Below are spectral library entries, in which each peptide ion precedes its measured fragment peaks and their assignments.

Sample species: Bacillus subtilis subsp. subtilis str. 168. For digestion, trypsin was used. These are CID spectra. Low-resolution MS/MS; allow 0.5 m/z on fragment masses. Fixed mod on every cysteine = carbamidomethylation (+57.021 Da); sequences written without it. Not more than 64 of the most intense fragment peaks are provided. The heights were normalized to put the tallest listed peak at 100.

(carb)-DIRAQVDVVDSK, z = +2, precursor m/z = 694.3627
234.18 4 y2
349.24 2
448.29 2
515.42 1
536.88 3
547.44 8 y5
559.12 1
572.37 1
588.59 1
606.51 4 y11-H2O^2
608.48 1
613.17 1
615.45 100 y11^2
616.47 2
617.40 2
618.60 1
621.87 2
631.98 1
634.58 1
649.98 1
651.40 4
658.14 1
659.20 1
662.36 2 y6
664.19 3
669.09 1
672.88 29
674.00 1
676.26 3
677.22 5
678.32 2
679.73 3
680.76 1
682.16 1
683.43 5
684.73 2
685.70 11 precursor-H2O^2
686.39 5
761.31 1
782.49 1
783.74 2
798.46 1
841.44 7 b7
842.74 3
881.04 2
881.77 2
940.57 3 b8
941.69 1 b8 M+1
960.58 2 y9
996.63 8
997.60 2
1039.73 4 b9
1072.76 1
1111.72 1
1137.64 3 b10-NH3
1154.63 9 b10
1155.68 2 b10 M+1
1241.69 1 b11
P(correct): 0.85

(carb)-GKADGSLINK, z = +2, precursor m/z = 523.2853
186.10 2
244.08 2
261.13 4 y2
300.12 2 b3
310.17 2
343.15 2
374.25 2 y3
387.30 3
409.01 2
415.01 6
416.38 2
417.23 2
428.38 3
437.65 2
443.00 9
443.73 4
451.92 10
457.32 2
458.34 2
473.44 5
474.26 5
480.13 16
480.86 2
484.03 2
486.38 2
491.46 2
492.65 10
493.45 9
497.44 2
501.58 100
502.24 30
503.13 3
505.08 6
506.06 13
506.79 3
507.84 2
508.96 2
511.26 3
514.12 30 precursor-H2O^2
514.86 54
571.23 2
589.37 2
602.44 5
630.28 2
631.48 7 y6
672.40 2
742.46 2
746.39 8 y7
747.44 3 y7 M+1
767.45 2
768.43 2
784.51 5
785.44 4 b8
799.56 2
800.40 3 y8-NH3
816.49 2
817.42 13 y8
818.44 4 y8 M+1
832.36 3
855.47 4
856.50 3
899.45 4 b9
900.47 3 b9 M+1
917.39 2
P(correct): 0.85

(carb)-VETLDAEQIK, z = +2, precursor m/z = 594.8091
260.09 2
272.22 2
355.05 6
373.17 4 b3
388.27 7 y3
455.91 2
459.32 2
468.24 19 b4-H2O
486.18 9 b4
513.42 2
514.79 3
515.59 3
517.34 10 y4
521.06 2
523.93 6 y9^2
525.88 3
529.35 4
530.20 3
544.95 2
553.91 3
554.97 1
559.41 100
560.06 8
564.18 6
567.64 2
573.22 27
573.89 4
576.59 6
577.33 4
582.69 8
583.65 2
585.88 59 precursor-H2O^2
586.82 3
588.45 2 y5
627.06 3
631.51 2
658.45 3
659.67 2
668.27 2
672.39 5 b6
676.47 2
685.48 4 y6-H2O
686.14 6
701.20 2
703.36 46 y6
747.51 2
786.27 2
800.72 3
801.53 4 b7
805.45 2
813.18 2
816.55 8 y7
839.27 2
844.59 2
912.58 2
913.56 2
917.53 12 y8
929.55 2
959.57 2
999.53 2
1028.53 2 y9-H2O
1042.57 18 b9
1043.57 2 b9 M+1
1046.67 7 y9
P(correct): 0.90